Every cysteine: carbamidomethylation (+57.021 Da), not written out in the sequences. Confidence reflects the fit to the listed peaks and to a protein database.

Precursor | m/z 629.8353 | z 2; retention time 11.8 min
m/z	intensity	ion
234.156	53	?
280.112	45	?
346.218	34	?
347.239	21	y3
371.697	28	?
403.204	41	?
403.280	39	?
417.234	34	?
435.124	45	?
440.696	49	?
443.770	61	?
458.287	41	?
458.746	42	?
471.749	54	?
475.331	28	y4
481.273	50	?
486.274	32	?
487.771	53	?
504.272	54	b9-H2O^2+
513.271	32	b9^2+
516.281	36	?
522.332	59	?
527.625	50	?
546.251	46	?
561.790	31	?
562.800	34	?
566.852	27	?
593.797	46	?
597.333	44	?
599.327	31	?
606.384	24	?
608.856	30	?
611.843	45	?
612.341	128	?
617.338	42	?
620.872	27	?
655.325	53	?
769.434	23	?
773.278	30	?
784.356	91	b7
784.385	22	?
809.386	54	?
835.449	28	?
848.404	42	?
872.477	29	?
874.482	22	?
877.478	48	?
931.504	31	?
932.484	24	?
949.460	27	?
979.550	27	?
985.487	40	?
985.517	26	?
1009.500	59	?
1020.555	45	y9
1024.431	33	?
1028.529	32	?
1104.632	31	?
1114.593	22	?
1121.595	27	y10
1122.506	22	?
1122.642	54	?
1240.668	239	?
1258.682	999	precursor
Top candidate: HTTSIDEKISK
Estimated confidence: 90%
Runners-up: none found
PTMs: none
Share of listed intensity explained: 35%
Cleavages seen: 5 of 10
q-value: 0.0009
Measured neutral mass: 1257.656 Da
Order taken from the database: T3-E7, S10-K11

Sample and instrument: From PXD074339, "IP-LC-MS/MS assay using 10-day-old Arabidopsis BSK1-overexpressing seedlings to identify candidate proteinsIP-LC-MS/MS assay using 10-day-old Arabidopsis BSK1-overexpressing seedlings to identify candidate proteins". This sample is of Arabidopsis thaliana origin. Sample details: material: seedlings; time: 10 days; extract: anti-GFP immunoprecipitation. Peptides were generated by digestion with trypsin. How were the spectra acquired? On timsTOF Pro, using CID.